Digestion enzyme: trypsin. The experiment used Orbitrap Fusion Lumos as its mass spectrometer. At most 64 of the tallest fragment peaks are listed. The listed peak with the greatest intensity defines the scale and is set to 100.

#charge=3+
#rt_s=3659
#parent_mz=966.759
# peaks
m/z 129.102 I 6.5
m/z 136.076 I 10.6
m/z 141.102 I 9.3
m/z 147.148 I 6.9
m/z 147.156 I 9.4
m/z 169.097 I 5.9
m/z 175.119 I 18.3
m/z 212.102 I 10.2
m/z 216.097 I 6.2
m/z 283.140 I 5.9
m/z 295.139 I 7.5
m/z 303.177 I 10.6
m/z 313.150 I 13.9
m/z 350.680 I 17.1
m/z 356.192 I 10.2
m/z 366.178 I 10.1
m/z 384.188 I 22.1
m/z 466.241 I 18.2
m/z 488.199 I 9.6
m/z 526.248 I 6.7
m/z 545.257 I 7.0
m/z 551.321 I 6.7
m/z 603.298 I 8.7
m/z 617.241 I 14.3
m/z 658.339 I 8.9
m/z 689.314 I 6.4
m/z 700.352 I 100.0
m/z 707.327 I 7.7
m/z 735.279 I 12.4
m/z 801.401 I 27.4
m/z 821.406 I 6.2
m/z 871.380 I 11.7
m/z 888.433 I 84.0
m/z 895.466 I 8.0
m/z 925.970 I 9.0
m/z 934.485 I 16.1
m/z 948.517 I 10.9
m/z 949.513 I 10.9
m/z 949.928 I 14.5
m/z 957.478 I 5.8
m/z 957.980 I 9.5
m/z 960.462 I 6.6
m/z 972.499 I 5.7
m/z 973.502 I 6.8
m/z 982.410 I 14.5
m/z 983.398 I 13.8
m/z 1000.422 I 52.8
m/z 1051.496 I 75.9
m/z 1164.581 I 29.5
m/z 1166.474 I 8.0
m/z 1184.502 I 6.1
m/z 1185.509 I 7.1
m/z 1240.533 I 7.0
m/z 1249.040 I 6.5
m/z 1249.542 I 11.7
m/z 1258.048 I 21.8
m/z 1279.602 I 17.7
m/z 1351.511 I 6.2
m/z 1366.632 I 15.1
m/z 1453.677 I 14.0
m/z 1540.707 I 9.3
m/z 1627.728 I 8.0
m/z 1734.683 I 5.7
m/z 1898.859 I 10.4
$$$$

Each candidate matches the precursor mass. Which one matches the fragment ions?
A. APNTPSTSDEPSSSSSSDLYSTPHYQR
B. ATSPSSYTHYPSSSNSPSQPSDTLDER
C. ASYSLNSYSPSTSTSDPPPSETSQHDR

Candidate A. Ion matches (b and y): 26 for A, 3 for B and 2 for C.

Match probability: 99%
Peaks accounted for: 136.076 Y immonium, 141.102 a2, 169.097 b2, 175.119 y1, 212.102 PN internal, 216.097 NT internal, 283.140 b3, 295.139 PNT-H2O internal, 303.177 y2, 313.150 PNT internal, 350.680 y5 2+, 356.192 a4, 366.178 b4-H2O, 384.188 b4, 466.241 y3, 488.199 PSTSD internal, 526.248 y8 2+, 603.298 y4, 617.241 PSTSDE internal, 700.352 y5, 801.401 y6, 871.380 b9, 888.433 y7, 949.928 y17 2+, 982.410 b10-H2O, 983.398 b10-NH3, 1000.422 b10, 1051.496 y8, 1164.581 y9, 1184.502 b12, 1185.509 b12 M+1, 1249.040 y23-H2O 2+, 1249.542 y23-NH3 2+, 1258.048 y23 2+, 1279.602 y10, 1366.632 y11, 1453.677 y12, 1540.707 y13, 1627.728 y14, 1734.683 b18, 1898.859 y17